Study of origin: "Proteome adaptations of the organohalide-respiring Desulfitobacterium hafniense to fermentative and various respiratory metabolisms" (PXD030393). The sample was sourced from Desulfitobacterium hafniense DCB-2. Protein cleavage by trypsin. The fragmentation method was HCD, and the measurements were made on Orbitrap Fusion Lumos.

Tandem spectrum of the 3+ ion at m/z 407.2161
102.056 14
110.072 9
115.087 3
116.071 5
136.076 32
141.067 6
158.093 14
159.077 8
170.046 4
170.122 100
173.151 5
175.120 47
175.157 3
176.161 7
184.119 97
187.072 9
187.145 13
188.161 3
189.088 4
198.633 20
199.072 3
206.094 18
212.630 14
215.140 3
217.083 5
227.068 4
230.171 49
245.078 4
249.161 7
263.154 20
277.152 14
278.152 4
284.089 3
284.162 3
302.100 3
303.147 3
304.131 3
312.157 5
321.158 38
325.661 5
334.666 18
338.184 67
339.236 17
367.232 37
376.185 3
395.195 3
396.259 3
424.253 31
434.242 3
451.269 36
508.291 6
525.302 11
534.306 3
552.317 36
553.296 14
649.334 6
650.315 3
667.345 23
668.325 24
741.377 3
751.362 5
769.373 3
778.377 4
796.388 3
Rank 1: (tmt)-HGEDTIYR [0.99]
Precursor error: +5.6 ppm; Matched intensity: 77%; Cleavages seen: 7 of 7; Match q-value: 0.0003; From protein: Transcriptional regulator, MarR family (Dhaf_1292, B8G230); Protein positions: 99-106; Order not fixed by the main ion series: none
Ions assigned: 102.056 -> immonium E | 110.072 -> immonium H | 136.076 -> immonium Y | 158.093 -> y1-NH3 | 159.077 -> internal-GE-CO | 175.120 -> y1 | 184.119 -> b1++ | 187.072 -> internal-GE | 187.145 -> internal-TI-CO | 189.088 -> internal-DT-CO | 199.072 -> internal-DT-H2O | 212.630 -> b2++ | 215.140 -> internal-TI | 217.083 -> internal-DT | 227.068 -> internal-ED-H2O | 230.171 -> tag ion | 245.078 -> internal-ED | 277.152 -> b3++ | 284.089 -> internal-GED-H2O | 302.100 -> internal-GED | 321.158 -> y2-NH3 | 325.661 -> b4-H2O++ | 334.666 -> b4++ | 338.184 -> y2 | 339.236 -> a1 | 367.232 -> b1 | 376.185 -> b5-H2O++ | 396.259 -> a2 | 424.253 -> b2 | 434.242 -> y3-NH3 | 451.269 -> y3 | 525.302 -> a3 | 534.306 -> y4-H2O | 552.317 -> y4 | 553.296 -> b3 | 649.334 -> y5-H2O | 650.315 -> b4-H2O | 667.345 -> y5 | 668.325 -> b4 | 741.377 -> a5 | 751.362 -> b5-H2O | 769.373 -> b5 | 778.377 -> y6-H2O | 796.388 -> y6